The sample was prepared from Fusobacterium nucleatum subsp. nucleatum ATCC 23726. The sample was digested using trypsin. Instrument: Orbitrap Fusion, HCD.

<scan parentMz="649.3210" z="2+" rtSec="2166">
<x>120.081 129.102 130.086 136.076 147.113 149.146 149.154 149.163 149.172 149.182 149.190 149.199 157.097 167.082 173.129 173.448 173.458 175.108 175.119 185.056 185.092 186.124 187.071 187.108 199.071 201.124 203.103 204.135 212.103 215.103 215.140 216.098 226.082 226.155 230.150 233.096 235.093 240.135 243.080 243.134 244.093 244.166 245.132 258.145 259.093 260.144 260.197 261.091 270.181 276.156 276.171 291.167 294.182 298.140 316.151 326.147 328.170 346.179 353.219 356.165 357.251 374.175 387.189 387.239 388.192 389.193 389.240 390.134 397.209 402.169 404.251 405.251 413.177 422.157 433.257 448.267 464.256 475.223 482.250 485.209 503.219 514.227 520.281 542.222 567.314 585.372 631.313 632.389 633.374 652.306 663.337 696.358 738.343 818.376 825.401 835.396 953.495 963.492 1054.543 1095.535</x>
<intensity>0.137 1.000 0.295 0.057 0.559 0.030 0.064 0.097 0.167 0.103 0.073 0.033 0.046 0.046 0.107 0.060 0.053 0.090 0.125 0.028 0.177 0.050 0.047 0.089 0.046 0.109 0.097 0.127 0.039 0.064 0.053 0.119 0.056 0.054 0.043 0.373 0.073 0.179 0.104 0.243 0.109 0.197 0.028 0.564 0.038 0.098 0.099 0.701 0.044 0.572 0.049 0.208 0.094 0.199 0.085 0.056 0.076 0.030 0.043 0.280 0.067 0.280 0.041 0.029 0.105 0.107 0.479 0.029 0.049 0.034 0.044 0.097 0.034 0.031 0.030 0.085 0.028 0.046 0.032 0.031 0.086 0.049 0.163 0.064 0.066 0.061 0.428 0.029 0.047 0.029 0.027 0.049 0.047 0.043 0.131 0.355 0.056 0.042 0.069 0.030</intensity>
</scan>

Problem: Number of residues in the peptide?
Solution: It has 11 residues.

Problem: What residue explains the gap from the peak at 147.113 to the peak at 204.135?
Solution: Gap of 57.022 observed, consistent with residue mass 57.021 for glycine (G).

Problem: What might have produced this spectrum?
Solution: NETKEEYLSGK (confidence 99%)

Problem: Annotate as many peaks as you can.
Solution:
129.102  y(1)-H2O
130.086  y(1)-NH3
136.076  imm. Y
147.113  y(1)
186.124  y(2)-H2O
187.108  y(2)-NH3
204.135  y(2)
216.098  a(2)
226.082  b(2)-H2O
244.093  b(2)
291.167  y(3)
404.251  y(4)
567.314  y(5)
696.358  y(6)
825.401  y(7)
953.495  y(8)
1054.543  y(9)

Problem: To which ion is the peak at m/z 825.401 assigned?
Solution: That's y(7) at m/z 825.401, in other words the last 7 residues (EEYLSGK), charge 1+.

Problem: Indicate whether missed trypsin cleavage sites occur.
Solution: Total missed: 1 (after K4).

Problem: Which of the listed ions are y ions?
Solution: y1, y2, y3, y4, y5, y6, y7, y8 and y9.

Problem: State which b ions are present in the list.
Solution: b2.